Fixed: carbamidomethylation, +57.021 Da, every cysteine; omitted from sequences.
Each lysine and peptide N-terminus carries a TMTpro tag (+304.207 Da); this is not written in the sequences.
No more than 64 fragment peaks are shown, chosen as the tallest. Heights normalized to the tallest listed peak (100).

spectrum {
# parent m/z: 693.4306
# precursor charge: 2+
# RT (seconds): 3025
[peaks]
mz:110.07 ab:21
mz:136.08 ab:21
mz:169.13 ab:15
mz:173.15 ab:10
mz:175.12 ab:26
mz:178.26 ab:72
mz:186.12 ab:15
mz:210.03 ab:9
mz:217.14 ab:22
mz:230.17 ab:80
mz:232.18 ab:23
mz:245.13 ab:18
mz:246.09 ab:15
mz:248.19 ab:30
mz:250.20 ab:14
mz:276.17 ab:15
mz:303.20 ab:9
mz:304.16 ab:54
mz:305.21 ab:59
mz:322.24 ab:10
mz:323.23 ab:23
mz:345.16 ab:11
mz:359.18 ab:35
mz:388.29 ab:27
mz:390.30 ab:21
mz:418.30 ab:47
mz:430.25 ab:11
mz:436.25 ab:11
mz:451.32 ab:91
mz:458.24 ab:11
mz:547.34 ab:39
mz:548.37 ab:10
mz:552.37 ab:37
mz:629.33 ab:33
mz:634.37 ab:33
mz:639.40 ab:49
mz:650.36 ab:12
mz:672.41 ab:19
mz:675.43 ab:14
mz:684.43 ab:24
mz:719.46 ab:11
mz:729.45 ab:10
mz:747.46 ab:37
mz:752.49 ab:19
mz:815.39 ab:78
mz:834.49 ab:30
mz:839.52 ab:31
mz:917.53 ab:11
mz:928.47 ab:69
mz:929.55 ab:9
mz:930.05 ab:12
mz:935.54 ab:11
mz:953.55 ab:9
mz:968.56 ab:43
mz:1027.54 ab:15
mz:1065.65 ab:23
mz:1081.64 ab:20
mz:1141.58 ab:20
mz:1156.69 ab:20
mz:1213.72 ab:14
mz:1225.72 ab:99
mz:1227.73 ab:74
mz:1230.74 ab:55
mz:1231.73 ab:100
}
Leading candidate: LESLSTK
Match probability: 99%
Mods: only the fixed ones
Elemental formula: C49[13C]14H110N10[15N]4O19
Theoretical neutral mass: 1384.8423 Da
Intensity explained: 32%
Bonds covered: 6 of 6
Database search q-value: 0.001
Protein: Perilipin-2 (Plin2, P43883)
Measured neutral mass: 1384.847 Da
Order not fixed by the main ion series: none
Peak assignments:
305.21 → intact tag
390.30 → a1
418.30 → b1
451.32 → y1
547.34 → b2
552.37 → y2
634.37 → b3
639.40 → y3
684.43 → parent-H2O 2+
719.46 → a4
729.45 → b4-H2O
747.46 → b4
752.49 → y4
834.49 → b5
839.52 → y5
917.53 → b6-H2O
935.54 → b6
968.56 → y6

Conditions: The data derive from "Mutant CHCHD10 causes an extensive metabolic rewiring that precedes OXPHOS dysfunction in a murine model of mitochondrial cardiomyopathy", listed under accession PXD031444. The sample was sourced from Mus musculus. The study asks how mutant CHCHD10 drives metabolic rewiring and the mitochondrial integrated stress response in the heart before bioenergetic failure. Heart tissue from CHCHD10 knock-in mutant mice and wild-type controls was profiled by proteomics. Experimental condition: material: heart. The protease used was trypsin. Instrument and fragmentation method: Orbitrap Fusion Lumos, HCD.